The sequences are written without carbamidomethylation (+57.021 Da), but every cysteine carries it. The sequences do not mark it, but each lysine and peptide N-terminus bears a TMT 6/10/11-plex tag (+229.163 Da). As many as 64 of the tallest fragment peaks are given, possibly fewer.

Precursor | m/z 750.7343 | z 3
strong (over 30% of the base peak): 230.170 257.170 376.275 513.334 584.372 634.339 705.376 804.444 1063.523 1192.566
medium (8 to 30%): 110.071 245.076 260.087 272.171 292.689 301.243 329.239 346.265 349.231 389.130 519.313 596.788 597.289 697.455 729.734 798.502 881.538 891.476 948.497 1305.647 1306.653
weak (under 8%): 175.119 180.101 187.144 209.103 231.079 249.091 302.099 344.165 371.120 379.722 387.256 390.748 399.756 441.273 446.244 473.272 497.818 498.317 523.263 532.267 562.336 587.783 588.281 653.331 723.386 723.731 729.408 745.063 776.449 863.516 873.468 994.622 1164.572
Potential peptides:
1) VW(kyn)DAVSGDELM(ox)TLAHK [90%]
Formula: C93[13C]8H162N22[15N]2O31S | Calculated mass: 2249.1768 Da | Precursor error: +1.9 ppm | Matched intensity: 85% | Bond coverage: 15 of 15 | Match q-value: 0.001
Peak identities:
mz,ion
376.275,y1
513.334,y2
257.170,y2^2+
584.372,y3
292.689,y3^2+
697.455,y4
349.231,y4^2+
798.502,y5
399.756,y5^2+
473.272,y6^2+
329.239,b1
519.313,b2
634.339,b3
705.376,b4
804.444,b5
891.476,b6
948.497,b7
1063.523,b8
1192.566,b9
1305.647,b10
390.748,y5-18^2+
881.538,y6-64
441.273,y6-64^2+
994.622,y7-64
873.468,b6-18
301.243,a1
776.449,a5
1164.572,a9
745.063,precursor-17^3+
209.103,internal AH
231.079,internal M(ox)T-18
245.076,internal DE
249.091,internal M(ox)T
260.087,internal SGD
302.099,internal GDE
389.130,internal SGDE
110.071,immonium H
230.170,intact tag
1306.653,b10 M+1

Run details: The study covers Homo sapiens and Mus musculus. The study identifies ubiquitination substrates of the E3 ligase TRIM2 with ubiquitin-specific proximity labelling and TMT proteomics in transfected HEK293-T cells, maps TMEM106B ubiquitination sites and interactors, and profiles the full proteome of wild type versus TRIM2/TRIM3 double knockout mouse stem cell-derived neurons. Recorded for this sample: method: TMT isobaric labelling, high pH reversed-phase fractionation, nanoLC-MS/MS DDA; fraction: fraction 3. The peptides come from proteins digested with trypsin. Frag. method: HCD.